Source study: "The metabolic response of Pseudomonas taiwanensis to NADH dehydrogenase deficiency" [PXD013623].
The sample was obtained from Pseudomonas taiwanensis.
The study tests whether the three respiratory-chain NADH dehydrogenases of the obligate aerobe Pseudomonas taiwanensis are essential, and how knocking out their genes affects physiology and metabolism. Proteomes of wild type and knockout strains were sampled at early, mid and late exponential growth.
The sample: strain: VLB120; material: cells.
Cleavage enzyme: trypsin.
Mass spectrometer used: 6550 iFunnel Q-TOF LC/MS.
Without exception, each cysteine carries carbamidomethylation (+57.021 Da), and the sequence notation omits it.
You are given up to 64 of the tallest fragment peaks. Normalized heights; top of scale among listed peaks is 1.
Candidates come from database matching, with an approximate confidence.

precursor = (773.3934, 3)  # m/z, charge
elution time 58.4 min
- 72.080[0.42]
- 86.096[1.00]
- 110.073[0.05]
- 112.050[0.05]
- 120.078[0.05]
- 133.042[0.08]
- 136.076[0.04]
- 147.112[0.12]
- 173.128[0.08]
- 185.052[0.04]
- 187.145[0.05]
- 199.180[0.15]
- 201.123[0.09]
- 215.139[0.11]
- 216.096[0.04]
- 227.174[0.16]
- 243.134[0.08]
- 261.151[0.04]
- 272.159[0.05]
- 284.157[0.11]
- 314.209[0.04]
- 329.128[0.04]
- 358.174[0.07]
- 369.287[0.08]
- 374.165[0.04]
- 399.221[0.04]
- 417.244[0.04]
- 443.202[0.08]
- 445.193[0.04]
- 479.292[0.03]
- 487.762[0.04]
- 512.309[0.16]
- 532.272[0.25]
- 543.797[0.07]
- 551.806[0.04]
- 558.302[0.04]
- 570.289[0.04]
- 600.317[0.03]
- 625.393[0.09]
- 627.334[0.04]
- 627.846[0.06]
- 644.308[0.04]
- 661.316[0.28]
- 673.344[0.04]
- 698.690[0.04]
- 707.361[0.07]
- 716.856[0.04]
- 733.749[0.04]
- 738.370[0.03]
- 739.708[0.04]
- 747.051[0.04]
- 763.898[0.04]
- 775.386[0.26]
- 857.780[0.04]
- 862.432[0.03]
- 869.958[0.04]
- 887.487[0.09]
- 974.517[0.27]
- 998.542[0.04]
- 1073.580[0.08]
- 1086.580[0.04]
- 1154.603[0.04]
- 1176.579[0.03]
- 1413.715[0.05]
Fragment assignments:
y1 +K	147.112
y4 +GNV	417.244
y5 +N[Deamidated]	532.272
y6 +E	661.316
y8 +IL	887.487
y9 +S	974.517
y9^2	487.762
y10 +V	1073.580
b2 +II	227.174
b5 +GID	512.309
b6 +L	625.393
b10	998.542
b14-H2O	1413.715
a2	199.180
internal SI-CO	173.128
internal SI	201.123
internal LE-CO	215.139
internal TN	216.096
internal LE	243.134
internal LGT	272.159
internal SIL	314.209
internal GTTN	374.165
internal IGID	399.221
imm(V)	72.080
imm(L/I)	86.096
imm(C(cam))	133.042
Assignment: IIGIDLGTTNSCVSILEN[Deamidated]GNVK
Chance of being right: 98%
Not ruled out: none
Modified residues: deamidation on N18 | Formula: C98H168N26O36S | Monoisotopic mass: 2317.1835 Da | Mass error: -10.8 ppm | Share of listed intensity explained: 66% | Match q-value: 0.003 | Source protein: Chaperone protein DnaK (dnaK, A0A7L9GL66) | Position in protein: 4-25 | Residues whose order the peaks leave open: G3-D5, G7-N10, S11-C12, G19-V21